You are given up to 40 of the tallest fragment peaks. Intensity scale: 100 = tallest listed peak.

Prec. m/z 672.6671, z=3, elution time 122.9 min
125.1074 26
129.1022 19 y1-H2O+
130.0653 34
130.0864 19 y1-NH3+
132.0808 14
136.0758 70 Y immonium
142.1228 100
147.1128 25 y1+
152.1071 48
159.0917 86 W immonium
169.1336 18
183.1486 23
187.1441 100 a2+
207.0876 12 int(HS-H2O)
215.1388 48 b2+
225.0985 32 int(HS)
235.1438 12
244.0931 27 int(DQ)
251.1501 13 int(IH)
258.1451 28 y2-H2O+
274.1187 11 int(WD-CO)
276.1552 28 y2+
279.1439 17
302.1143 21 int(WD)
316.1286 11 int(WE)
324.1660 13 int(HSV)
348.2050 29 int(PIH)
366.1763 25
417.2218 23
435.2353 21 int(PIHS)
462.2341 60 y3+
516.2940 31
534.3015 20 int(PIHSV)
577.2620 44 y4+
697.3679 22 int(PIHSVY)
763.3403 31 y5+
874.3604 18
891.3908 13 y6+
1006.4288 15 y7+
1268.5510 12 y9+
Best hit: LTPIHSVYVDQWDWEK [0.99]
Elemental formula: C95H134N22O27
Mass error: +0.3 ppm
Intensity explained: 68%
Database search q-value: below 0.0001
Source protein: Aspartate--ammonia ligase (asnA, B4F0D5)
Residues: 106-121
Order taken from the database: L1-T2, P3-V7, Y8-V9

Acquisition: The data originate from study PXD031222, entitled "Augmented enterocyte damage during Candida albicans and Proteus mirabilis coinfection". Organisms in this study: Candida albicans and Proteus mirabilis HI4320. Recorded for this sample: strain: HI4320; medium: KBM cell culture medium; treatment: none (unconditioned medium); time: 5 h. The digestion used trypsin. Acquired on Q Exactive HF.